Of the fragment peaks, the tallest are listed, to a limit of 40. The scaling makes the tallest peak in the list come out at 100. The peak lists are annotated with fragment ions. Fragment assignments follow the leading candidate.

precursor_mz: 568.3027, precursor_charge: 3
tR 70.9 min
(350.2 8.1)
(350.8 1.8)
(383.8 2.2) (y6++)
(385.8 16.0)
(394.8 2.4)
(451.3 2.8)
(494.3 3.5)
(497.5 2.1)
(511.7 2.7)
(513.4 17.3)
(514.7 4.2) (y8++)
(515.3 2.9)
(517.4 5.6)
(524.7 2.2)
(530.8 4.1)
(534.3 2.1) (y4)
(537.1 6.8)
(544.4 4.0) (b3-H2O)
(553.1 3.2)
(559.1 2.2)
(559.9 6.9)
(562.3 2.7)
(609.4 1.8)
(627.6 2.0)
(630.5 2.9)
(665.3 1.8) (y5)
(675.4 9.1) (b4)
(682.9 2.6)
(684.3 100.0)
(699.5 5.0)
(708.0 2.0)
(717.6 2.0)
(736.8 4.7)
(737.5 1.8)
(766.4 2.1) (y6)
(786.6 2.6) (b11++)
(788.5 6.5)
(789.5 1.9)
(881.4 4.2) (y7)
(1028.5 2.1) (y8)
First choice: [TMTpro]-ASVLFDTMQHHL (confidence 90%)
Modified residues: a TMTpro tag on the N-terminus
Molecular formula: C70[13C]7H120N18[15N]2O21S
Error: +1.7 ppm
Bonds covered: 6 of 11
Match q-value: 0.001
Protein's organism: Homo sapiens
Peptide ends: one end was not made by the enzyme

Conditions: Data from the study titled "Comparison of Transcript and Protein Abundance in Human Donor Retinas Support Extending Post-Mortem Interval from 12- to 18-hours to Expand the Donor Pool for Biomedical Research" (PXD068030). Organism(s): Homo sapiens. Sample conditions: material: retina (macular punch inferior to fovea); mixed in multiplex: post-mortem interval 12 h and 18 h, 7 donors; fraction: high pH fraction 30% acetonitrile. Digestion enzyme: trypsin. Spectra from Orbitrap Eclipse, fragmentation method CID. Expect fragment mass errors of up to 0.5 m/z.